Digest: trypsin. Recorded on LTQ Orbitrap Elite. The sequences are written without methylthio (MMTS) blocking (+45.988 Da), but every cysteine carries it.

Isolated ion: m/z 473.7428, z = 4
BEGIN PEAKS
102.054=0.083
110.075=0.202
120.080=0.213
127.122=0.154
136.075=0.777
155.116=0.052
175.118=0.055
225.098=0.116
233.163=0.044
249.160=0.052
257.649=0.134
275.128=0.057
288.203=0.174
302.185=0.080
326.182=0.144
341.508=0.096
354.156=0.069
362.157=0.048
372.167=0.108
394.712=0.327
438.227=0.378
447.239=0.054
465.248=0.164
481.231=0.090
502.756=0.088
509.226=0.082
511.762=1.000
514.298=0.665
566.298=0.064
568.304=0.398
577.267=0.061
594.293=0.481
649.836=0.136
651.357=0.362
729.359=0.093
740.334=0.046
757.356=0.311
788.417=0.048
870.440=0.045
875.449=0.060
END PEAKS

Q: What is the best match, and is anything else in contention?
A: [Delta:H(2)C(2)]-KFYEYLFSHHPELR
Estimated confidence: highly likely
Also possible: none

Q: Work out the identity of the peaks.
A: 175.118 -> y1+; 288.203 -> y2+; 514.298 -> y4+; 257.649 -> y4++; 651.357 -> y5+; 326.182 -> y5++; 788.417 -> y6+; 394.712 -> y6++; 875.449 -> y7+; 438.227 -> y7++; 511.762 -> y8++; 341.508 -> y8+++; 568.304 -> y9++; 649.836 -> y10++; 155.116 -> b1+; 302.185 -> b2+; 465.248 -> b3+; 594.293 -> b4+; 757.356 -> b5+; 870.440 -> b6+; 502.756 -> y8-H2O++; 447.239 -> b3-H2O+; 577.267 -> b4-NH3+; 740.334 -> b5-NH3+; 729.359 -> b11-H2O++; 127.122 -> a1+; 566.298 -> a4+; 225.098 -> internal-SH; 354.156 -> internal-FSH-H2O; 362.157 -> internal-SHH; 372.167 -> internal-FSH; 509.226 -> internal-FSHH; 102.054 -> immonium E; 120.080 -> immonium F; 136.075 -> immonium Y

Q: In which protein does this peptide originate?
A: GLOBIN domain-containing protein (HPBE_LOCUS26522, A0A183GV03), residues 49 to 62; the same sequence is also encoded elsewhere (other genes: 1).

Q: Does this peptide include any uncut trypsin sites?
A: 1 altogether: after K1.

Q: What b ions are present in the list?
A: b1, b2, b3, b4, b5 and b6.